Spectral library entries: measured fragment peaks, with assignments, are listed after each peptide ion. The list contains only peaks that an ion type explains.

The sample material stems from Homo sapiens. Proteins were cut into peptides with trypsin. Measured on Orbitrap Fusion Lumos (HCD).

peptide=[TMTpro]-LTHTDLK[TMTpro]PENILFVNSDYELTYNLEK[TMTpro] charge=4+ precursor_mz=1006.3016
136.076	176	imm(Y)
305.214	130	whole tag
436.744	105	b5(2+)
451.320	705	y1
562.352	110	y2-H2O
580.363	800	y2
586.673	188	b10(3+)
624.368	367	b11(3+)
662.062	496	b12(3+)
693.447	433	y3
709.437	999	b7(2+)
711.085	311	b13(3+)
744.108	266	b14(3+)
782.122	95	b15(3+)
790.464	110	y4-NH3
807.490	520	y4
849.475	272	b17(3+)
849.810	515	b17(3+) iso1
872.479	143	b5
879.507	289	b10(2+)
936.048	461	b11(2+)
946.844	145	b19(3+)
947.178	331	b19(3+) iso1
970.553	369	y5
992.590	546	b12(2+)
1066.124	409	b13(2+)
1071.600	282	y6
1115.658	222	b14(2+)
1184.684	135	y7
1273.708	139	b17(2+)
Confidence: very high

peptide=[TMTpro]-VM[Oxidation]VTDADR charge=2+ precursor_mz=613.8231
158.092	24	y1-NH3
175.119	240	y1
273.119	24	y2-NH3
305.214	21	whole tag
361.183	230	y3
376.288	159	a1
404.283	94	b1
476.209	20	y4
487.320	21	b2-CH4SO
551.319	25	b2
560.230	21	y5-NH3
581.822	999	parent-CH4SO(2+)
586.388	23	b3-CH4SO
759.362	48	y7-CH4SO
802.462	90	b5-CH4SO
866.461	33	b5
988.525	58	b7-CH4SO
Confidence: very high

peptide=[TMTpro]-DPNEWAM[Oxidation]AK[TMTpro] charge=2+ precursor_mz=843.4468
305.214	77	whole tag
420.241	768	b1
451.319	165	y1
522.356	155	y2
605.393	180	y3-CH4SO
676.431	146	y4-CH4SO
740.429	66	y4
760.379	170	b4
811.444	999	parent-CH4SO(2+)
862.510	93	y5-CH4SO
918.463	90	a5
926.509	76	y5
946.458	137	b5
1017.495	191	b6
1100.533	78	b7-CH4SO
1202.647	413	y8-CH4SO
1266.647	175	y8
Confidence: very high

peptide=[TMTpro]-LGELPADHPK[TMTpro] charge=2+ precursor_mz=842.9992
305.214	81	whole tag
390.303	64	a1
418.298	206	b1
451.319	160	y1
548.372	999	y2
576.368	37	a3
604.362	400	b3
667.420	94	y3-H2O
685.431	365	y3
689.452	91	a4
717.446	403	b4
800.457	51	y4
833.993	69	parent-H2O(2+)
885.534	51	b6
968.547	357	y6
1000.562	436	b7
1081.631	99	y7
1109.623	94	a8
1137.620	289	b8
1267.694	110	y9
Confidence: very high

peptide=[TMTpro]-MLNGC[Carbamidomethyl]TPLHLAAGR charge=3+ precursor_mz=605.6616
110.071	300	imm(H)
175.118	71	y1
223.155	66	int LH-CO
251.150	114	int LH
285.155	56	int LNG
303.177	84	y3
312.682	406	y6(2+)
348.202	77	int PLH
374.214	485	y4
408.260	62	a1
417.750	207	y8(2+)
436.255	503	b1
487.298	543	y5
549.338	341	b2
624.356	569	y6
663.381	211	b3
664.842	65	b9(2+)
720.402	375	b4
737.439	194	y7
817.466	59	y8-NH3
834.492	999	y8
852.438	100	a5
880.433	258	b5
935.540	183	y9
953.485	62	a6
963.469	112	b6-H2O
981.479	272	b6
1152.590	103	y11
1191.614	127	b8
1266.633	100	y12
1379.719	55	y13
Confidence: very high

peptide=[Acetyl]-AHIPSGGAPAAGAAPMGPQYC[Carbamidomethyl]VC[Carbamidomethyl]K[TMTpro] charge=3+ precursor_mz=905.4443
110.071	112	imm(H)
226.118	288	int PQ
251.114	801	b2
283.140	112	int GPQ
286.121	222	int PMG
297.155	134	int GAPA
364.197	693	b3
368.192	110	int PAAGA
370.171	111	int PSGGA
415.711	239	b9(2+)
451.229	193	b10(2+)
451.320	430	y1
486.748	187	b11(2+)
511.233	149	int PMGPQ
515.259	281	b12(2+)
611.350	999	y2
629.815	153	y7(2+)
710.419	555	y3
733.362	732	b8
772.372	285	y10(2+)
870.449	716	y4
901.451	214	b10
972.489	130	b11
1029.509	175	b12
1033.511	498	y5
1100.546	255	b13
1171.582	631	b14
1258.623	229	y7
1315.644	177	y8
1456.696	104	b17
1543.736	139	y10
1544.739	153	y10 iso1
Confidence: very high